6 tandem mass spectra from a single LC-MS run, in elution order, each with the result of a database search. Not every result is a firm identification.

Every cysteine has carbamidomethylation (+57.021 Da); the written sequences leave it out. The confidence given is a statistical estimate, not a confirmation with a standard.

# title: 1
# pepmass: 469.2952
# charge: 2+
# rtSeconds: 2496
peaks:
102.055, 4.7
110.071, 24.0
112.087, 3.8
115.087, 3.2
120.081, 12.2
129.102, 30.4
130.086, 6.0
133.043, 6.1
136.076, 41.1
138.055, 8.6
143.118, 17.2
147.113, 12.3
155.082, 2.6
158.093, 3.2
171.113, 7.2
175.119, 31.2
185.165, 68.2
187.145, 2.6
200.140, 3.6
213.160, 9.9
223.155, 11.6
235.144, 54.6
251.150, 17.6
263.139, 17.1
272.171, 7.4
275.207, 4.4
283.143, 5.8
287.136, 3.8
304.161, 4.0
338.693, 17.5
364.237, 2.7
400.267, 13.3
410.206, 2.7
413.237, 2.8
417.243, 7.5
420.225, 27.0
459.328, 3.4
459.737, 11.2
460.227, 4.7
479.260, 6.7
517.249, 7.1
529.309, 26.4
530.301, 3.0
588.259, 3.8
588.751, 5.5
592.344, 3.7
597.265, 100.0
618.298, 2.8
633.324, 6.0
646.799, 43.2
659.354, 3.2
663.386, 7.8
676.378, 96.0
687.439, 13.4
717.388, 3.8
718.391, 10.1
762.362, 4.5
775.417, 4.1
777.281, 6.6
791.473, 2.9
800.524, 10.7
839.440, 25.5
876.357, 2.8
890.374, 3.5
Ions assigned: 110.071 = imm H, 129.102 = y1-H2O, 130.086 = y1-NH3, 147.113 = y1, 223.155 = a2, 251.150 = b2, 275.207 = y2, 364.237 = b3, 459.328 = y4, 479.260 = b4, 592.344 = b5, 663.386 = b6, 687.439 = y6, 791.473 = b7, 800.524 = y7
Best match: HLIDIAKK
Est. probability: 80%
Alternatives: HLIDLAKK (prob. 5%)
The sequence fits with Ile and with Leu.
Apparently also in the isolation window: VYFEKPR [z=2] - 175.119 = y1, 263.139 = b2, 272.171 = y2, 400.267 = y3, 410.206 = b3, 529.309 = y4, 676.378 = y5, 839.440 = y6

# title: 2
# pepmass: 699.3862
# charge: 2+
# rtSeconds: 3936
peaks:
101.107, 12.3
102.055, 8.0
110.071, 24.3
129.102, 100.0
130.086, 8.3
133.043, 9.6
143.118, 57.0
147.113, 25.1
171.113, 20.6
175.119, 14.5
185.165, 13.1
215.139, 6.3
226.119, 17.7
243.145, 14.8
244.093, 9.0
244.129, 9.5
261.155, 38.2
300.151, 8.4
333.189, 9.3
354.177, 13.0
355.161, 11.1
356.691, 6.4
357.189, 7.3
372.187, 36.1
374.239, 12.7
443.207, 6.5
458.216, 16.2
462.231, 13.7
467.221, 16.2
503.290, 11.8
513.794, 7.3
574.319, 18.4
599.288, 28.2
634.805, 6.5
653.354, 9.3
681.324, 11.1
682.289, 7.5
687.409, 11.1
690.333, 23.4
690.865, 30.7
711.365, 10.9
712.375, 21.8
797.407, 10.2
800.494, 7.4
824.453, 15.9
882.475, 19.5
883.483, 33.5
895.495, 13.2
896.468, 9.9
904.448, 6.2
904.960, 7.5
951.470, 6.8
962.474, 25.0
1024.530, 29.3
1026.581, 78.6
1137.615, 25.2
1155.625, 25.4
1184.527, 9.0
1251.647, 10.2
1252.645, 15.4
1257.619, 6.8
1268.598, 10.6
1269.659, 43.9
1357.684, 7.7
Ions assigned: 101.107 = a1, 102.055 = imm E, 129.102 = y1-H2O, 130.086 = y1-NH3, 147.113 = y1, 226.119 = b2-NH3, 243.145 = b2, 244.093 = int(NE), 244.129 = y2-NH3, 261.155 = y2, 354.177 = b3-H2O, 355.161 = b3-NH3, 372.187 = b3, 374.239 = y3, 513.794 = y9++, 574.319 = y5, 653.354 = int(PELLAE), 687.409 = y6, 690.865 = precursor-NH3++, 711.365 = b6, 800.494 = y7, 824.453 = b7, 895.495 = b8, 1024.530 = b9, 1026.581 = y9, 1137.615 = b10, 1155.625 = y10, 1251.647 = b11, 1252.645 = y11-NH3, 1269.659 = y11
Best match: KNEPELLAEINK
Est. probability: 99%

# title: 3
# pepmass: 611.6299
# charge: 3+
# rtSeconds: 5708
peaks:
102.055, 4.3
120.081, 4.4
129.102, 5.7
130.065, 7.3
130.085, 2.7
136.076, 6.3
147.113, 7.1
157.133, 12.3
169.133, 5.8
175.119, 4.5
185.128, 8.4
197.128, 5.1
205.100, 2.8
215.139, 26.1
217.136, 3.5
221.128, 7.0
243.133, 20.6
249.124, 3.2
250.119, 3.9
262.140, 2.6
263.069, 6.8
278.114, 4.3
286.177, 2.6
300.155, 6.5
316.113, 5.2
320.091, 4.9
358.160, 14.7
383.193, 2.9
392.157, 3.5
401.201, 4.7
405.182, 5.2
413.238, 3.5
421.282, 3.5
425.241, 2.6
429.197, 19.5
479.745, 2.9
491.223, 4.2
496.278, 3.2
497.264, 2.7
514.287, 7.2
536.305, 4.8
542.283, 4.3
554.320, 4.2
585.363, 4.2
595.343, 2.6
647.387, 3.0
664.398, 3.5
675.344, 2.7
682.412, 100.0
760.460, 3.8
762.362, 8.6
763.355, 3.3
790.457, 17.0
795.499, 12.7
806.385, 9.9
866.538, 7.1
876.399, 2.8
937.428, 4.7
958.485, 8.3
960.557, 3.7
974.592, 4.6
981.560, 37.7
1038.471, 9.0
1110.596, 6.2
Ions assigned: 129.102 = y1-H2O, 130.085 = y1-NH3, 136.076 = imm Y, 147.113 = y1, 250.119 = a2, 262.140 = y2, 278.114 = b2, 392.157 = b3, 479.745 = y9++, 491.223 = b4, 762.362 = y7, 958.485 = y9
Best match: NYNVPWTPVTADNVDK
Est. probability: 90%
Apparently also in the isolation window: LEDALPPLIDK [z=2] - 243.133 = b2, 358.160 = b3, 429.197 = b4, 542.283 = b5, 585.363 = y5, 682.412 = y6, 795.499 = y7, 866.538 = y8, 981.560 = y9

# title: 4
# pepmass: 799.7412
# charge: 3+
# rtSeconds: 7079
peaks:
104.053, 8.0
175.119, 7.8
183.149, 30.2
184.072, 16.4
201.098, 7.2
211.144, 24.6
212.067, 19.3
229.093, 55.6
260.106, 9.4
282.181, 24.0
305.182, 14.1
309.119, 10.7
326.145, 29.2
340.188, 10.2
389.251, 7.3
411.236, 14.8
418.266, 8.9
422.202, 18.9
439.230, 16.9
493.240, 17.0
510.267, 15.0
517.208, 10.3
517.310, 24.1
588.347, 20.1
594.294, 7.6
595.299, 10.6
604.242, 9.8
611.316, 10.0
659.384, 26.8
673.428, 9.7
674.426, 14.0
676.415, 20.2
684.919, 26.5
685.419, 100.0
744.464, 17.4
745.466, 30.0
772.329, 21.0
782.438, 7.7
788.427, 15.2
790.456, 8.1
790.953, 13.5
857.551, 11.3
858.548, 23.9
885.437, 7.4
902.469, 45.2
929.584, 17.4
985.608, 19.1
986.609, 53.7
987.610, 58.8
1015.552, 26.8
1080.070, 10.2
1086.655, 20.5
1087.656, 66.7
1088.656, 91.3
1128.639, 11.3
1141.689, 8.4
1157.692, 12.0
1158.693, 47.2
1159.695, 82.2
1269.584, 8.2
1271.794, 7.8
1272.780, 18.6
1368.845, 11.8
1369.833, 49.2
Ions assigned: 104.053 = imm M, 175.119 = y1, 260.106 = b2, 389.251 = y3, 517.208 = b5, 517.310 = y5, 588.347 = y6, 604.242 = b6, 659.384 = y7, 772.329 = b8, 788.427 = y8, 885.437 = y9-NH3, 902.469 = y9, 1015.552 = y10, 1128.639 = y11, 1269.584 = b13
Best match: MQDAASPAPIESALLNEAAGATIR
Est. probability: 99%
Apparently also in the isolation window: NNPLATGAIAAALLGTK [z=2] - 229.093 = b2, 305.182 = y3, 326.145 = b3, 418.266 = y4, 439.230 = b4, 510.267 = b5, 611.316 = b6, 673.428 = y7, 744.464 = y8, 857.551 = y9, 985.608 = y11, 1086.655 = y12, 1157.692 = y13

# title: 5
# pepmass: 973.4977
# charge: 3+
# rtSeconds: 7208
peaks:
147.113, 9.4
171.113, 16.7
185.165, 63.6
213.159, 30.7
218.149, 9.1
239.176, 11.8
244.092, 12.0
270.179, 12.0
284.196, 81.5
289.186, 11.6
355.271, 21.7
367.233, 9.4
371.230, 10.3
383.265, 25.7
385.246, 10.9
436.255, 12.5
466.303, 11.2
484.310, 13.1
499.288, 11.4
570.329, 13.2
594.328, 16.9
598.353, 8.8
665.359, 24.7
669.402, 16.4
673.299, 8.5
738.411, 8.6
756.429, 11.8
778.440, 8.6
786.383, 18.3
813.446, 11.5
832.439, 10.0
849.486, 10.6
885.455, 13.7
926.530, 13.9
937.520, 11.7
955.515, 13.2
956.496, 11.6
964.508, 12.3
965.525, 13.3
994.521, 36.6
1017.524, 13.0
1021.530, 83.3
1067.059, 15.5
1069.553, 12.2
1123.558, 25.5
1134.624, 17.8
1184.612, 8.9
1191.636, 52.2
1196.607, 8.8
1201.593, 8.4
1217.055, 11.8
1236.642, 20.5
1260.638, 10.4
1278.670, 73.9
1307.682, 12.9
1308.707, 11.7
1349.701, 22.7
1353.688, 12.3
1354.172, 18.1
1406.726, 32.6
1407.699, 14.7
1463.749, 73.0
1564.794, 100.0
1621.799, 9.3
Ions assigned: 147.113 = y1, 185.165 = a2, 213.159 = b2, 244.092 = int(GEG), 270.179 = b3, 786.383 = b8, 885.455 = b9, 994.521 = y9, 1017.524 = y19++, 1067.059 = y20++, 1123.558 = y10, 1184.612 = b12, 1196.607 = y22++, 1236.642 = y11, 1260.638 = y24++, 1307.682 = y12, 1621.799 = y15
Best match: LVGEGACVVLADIDQAALEGTEADFVKK
Est. probability: 99%
Apparently also in the isolation window: VALVTGGASGIGDAIASAFAAK [z=2] - 171.113 = b2, 218.149 = y2, 284.196 = b3, 289.186 = y3, 383.265 = b4, 436.255 = y4, 484.310 = b5, 594.328 = y6, 598.353 = b7, 665.359 = y7, 756.429 = b9, 778.440 = y8, 813.446 = b10, 849.486 = y9, 926.530 = b11, 964.508 = y10, 1021.530 = y11, 1191.636 = y13, 1278.670 = y14, 1349.701 = y15, 1406.726 = y16, 1463.749 = y17, 1564.794 = y18

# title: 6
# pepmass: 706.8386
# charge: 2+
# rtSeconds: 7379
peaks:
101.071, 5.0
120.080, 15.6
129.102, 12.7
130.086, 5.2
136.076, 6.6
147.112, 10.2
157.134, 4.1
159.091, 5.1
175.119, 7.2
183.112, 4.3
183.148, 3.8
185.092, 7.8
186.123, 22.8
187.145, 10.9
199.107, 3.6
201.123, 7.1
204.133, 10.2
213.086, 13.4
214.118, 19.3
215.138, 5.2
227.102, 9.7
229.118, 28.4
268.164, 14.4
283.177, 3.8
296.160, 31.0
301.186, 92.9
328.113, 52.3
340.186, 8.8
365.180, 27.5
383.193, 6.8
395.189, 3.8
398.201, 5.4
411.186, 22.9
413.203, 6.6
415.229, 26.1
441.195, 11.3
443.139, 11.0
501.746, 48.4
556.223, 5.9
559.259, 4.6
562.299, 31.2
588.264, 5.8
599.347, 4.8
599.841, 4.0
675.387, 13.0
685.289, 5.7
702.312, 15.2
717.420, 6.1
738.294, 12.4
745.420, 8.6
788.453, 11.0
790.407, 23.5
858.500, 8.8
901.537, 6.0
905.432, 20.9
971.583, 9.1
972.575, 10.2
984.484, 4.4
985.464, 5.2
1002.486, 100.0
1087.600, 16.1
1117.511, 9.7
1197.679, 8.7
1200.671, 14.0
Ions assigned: 101.071 = imm Q, 120.080 = imm F, 129.102 = y1-H2O, 130.086 = y1-NH3, 147.112 = y1, 185.092 = int(DP-CO), 186.123 = y2-H2O, 201.123 = int(LD-CO), 204.133 = y2, 213.086 = int(DP), 229.118 = int(LD), 268.164 = a3, 283.177 = y3-H2O, 296.160 = b3, 301.186 = y3, 328.113 = int(DPD), 383.193 = a4, 398.201 = y4-NH3, 411.186 = b4, 415.229 = y4, 441.195 = int(LDPD), 443.139 = int(DPDD), 501.746 = y9++, 559.259 = y10++, 562.299 = y5, 588.264 = int(PDDIF), 675.387 = y6, 702.312 = int(PDDIFN), 738.294 = b7, 790.407 = y7, 905.432 = y8, 984.484 = y9-H2O, 985.464 = y9-NH3, 1002.486 = y9, 1117.511 = y10
Best match: [Gln->pyro-Glu]-QALDPDDIFNPGK
Est. probability: 99%
Apparently also in the isolation window: NVIDALAATIDGIK [z=2] - 214.118 = b2, 788.453 = y8, 901.537 = y9, 972.575 = y10, 1087.600 = y11

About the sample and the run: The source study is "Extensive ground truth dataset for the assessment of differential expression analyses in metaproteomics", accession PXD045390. Digested with trypsin. Precursors were fragmented using HCD; instrument: Orbitrap Exploris 480.